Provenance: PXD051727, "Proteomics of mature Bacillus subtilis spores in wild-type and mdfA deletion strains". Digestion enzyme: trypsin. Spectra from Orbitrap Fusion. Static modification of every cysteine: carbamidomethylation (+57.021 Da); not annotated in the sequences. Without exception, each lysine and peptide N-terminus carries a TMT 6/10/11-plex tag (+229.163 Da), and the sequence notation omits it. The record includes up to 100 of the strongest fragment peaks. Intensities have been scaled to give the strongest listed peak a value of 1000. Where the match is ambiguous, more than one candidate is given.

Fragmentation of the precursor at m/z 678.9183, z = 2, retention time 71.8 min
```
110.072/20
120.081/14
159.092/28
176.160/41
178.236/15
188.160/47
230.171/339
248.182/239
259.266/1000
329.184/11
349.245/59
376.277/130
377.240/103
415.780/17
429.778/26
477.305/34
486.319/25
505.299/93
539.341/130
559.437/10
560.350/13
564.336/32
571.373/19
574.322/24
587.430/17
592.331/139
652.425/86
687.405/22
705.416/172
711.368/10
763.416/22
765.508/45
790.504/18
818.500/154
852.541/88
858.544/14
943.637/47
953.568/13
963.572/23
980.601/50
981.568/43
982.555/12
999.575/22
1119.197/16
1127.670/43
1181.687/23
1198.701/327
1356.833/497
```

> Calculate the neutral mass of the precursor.
1355.822 Da = 2 × (m/z − 1.00728).

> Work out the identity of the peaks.
immonium F (120.081), tag ion (230.171), int. QSL (329.184), a1 (349.245), y1 (376.277), b1 (377.240), a2 (477.305), b2 (505.299), y2 (539.341), a3 (564.336), b3-H2O (574.322), b3 (592.331), y3 (652.425), b4-H2O (687.405), b4 (705.416), y4 (765.508), a5 (790.504), b5 (818.500), y5 (852.541), a6 (953.568), y6-NH3 (963.572), y6 (980.601), b6 (981.568), precursor (1356.833)

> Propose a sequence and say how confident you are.
#1 FQSLLYK - 99%

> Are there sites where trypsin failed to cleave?
No missed sites.

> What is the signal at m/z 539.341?
m/z 539.341 is labelled y2, which refers to the last 2 residues (YK), charge 1+.